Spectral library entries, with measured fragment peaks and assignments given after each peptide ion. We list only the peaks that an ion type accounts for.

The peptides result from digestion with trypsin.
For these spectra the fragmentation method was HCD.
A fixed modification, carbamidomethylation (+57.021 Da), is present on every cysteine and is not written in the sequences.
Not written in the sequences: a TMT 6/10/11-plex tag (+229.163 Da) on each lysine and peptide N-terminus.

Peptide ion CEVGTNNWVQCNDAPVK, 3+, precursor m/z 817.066
133.04 6 imm C(cam)
159.09 80 imm W
228.13 3 internal-VQ
229.09 3 internal-NN
230.08 4 internal-ND
230.17 22 whole tag
275.08 4 internal-CN
286.70 4 y3^2
289.09 4 internal-QC
376.27 48 y1
390.11 11 internal-CND
390.20 9 b1
475.34 14 y2
491.25 6 a2
519.24 30 b2
571.79 3 y8-H2O^2
572.39 100 y3
590.31 6 a3
618.31 30 b3
643.43 41 y4
675.33 20 b4
748.38 5 a5
758.37 7 b5-H2O
758.46 11 y5
776.37 18 b5
862.42 4 a6
872.41 4 b6-H2O
872.50 8 y6
890.42 27 b6
976.46 11 a7
986.45 3 b7-H2O
987.43 6 b7-NH3
1004.46 73 b7
1032.53 9 y7
1143.56 6 y8-NH3
1160.58 7 y8
1162.54 13 a8
1173.52 3 b8-NH3
1190.54 14 b8
1289.60 5 b9
Estimated confidence: near certain